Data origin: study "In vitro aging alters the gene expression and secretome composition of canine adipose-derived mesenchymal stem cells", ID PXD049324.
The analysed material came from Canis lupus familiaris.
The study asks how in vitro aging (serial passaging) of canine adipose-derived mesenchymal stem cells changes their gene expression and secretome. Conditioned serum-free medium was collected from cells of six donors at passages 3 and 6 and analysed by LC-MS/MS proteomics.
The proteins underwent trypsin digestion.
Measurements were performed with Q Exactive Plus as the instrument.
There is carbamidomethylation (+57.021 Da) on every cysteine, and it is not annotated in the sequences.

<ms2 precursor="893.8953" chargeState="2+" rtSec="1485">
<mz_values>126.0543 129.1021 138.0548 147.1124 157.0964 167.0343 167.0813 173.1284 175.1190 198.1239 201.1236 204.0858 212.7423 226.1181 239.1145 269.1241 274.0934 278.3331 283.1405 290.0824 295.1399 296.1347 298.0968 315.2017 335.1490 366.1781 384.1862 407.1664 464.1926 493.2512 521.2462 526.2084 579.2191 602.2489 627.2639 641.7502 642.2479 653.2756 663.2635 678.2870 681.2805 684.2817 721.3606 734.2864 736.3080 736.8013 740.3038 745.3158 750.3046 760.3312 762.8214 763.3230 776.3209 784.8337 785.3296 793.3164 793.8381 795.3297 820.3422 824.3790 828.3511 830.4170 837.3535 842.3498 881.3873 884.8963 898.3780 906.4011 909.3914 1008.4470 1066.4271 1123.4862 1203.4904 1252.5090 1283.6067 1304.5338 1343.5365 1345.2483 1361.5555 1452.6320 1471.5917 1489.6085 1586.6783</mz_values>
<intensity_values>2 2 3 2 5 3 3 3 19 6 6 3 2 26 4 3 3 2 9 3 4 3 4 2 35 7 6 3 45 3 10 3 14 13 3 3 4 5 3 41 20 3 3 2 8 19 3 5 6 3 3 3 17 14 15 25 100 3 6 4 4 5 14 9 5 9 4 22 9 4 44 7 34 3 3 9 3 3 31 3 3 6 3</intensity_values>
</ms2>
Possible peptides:
- LSPQGTHCIDVDECR	0.99
Modifications: only the fixed ones
Formula: C71H115N23O27S2
Calculated mass: 1785.7774 Da
Backbone bonds with an ion: 14 of 14
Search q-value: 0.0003
From protein: Latent transforming growth factor beta binding protein 4 (LTBP4, A0A8C0S9E3)
Residues whose order the peaks leave open: none
Ion assignments:
y1 +R	175.1190
y2 +C	335.1490
y3 +E	464.1926
y4 +D	579.2191
y5 +V	678.2870
y6 +D	793.3164
y7 +I	906.4011
y8 +C	1066.4271
y9 +H	1203.4904
y9(2+)	602.2489
y10 +T	1304.5338
y11 +G	1361.5555
y11(2+)	681.2805
y12 +Q	1489.6085
y12(2+)	745.3158
y13 +P	1586.6783
y13(2+)	793.8381
y14(2+) +S	837.3535
b2 +LS	201.1236
b7	721.3606
b8 +C	881.3873
b13	1452.6320
y11-H2O	1343.5365
y12-H2O	1471.5917
y12-H2O(2+)	736.3080
y12-NH3(2+)	736.8013
y13-H2O(2+)	784.8337
y13-NH3(2+)	785.3296
y14-H2O(2+)	828.3511
a2	173.1284
p-H2O(2+)	884.8963
internal PQ-CO	198.1239
internal PQ	226.1181
internal TH	239.1145
internal PQG	283.1405
internal EC	290.0824
internal GTH	296.1347
internal HC	298.0968
internal PQGT	384.1862
internal PQGTH	521.2462
internal HCID	526.2084